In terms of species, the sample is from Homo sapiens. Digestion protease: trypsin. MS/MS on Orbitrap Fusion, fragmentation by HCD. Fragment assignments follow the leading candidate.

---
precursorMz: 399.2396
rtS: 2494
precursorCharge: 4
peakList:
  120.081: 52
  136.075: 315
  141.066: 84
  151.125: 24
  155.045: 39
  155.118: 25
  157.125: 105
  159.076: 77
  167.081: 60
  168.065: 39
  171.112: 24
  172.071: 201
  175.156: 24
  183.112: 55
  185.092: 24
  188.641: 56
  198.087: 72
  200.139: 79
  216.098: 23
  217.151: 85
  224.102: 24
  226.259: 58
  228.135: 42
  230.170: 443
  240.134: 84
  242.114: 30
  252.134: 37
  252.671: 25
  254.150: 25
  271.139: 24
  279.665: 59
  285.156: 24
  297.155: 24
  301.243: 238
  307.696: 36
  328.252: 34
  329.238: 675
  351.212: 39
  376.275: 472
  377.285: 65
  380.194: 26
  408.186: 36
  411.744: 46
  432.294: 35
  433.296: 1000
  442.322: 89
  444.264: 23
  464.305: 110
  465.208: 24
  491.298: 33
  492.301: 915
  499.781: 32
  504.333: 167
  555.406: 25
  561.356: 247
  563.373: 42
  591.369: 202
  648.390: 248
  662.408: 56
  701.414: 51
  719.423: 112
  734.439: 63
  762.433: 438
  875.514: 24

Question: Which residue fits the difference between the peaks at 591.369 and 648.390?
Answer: The spacing comes out at 57.021. That corresponds to glycine (G), residue mass 57.021.

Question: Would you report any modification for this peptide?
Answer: Yes - a TMT 6/10/11-plex tag on the N-terminus and a TMT 6/10/11-plex tag on K12.

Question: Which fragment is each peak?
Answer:
mz,ion
376.275,y1 +K(tmt)
188.641,y1²⁺
433.296,y2 +G
217.151,y2²⁺
504.333,y3 +A
252.671,y3²⁺
561.356,y4 +G
662.408,y5 +T
719.423,y6 +G
329.238,b1 +(tmt)-V
492.301,b2 +Y
591.369,b3 +V
648.390,b4 +G
762.433,b5 +N
875.514,b6 +L
701.414,y6-H2O
351.212,y6-H2O²⁺
301.243,a1
464.305,a2
563.373,a3
734.439,a5
141.066,int GT-H2O
159.076,int GT
171.112,int LG
172.071,int GN
198.087,int GTG-H2O
200.139,int NL-CO
216.098,int GTG
228.135,int NL
271.139,int VGN
285.156,int GNL
136.075,Y immonium
230.170,cleaved tag

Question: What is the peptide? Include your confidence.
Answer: (tmt)-VYVGNLGTGAGK(tmt) (almost certain)

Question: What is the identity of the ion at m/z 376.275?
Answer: The peak at m/z 376.275 is assigned to y1, which represents the last residue (K), charge 1+.

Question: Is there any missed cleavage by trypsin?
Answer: Missed sites: 0.

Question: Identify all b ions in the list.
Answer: b1, b2, b3, b4, b5 and b6.

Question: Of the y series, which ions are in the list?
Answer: y1, y2, y3, y4, y5 and y6.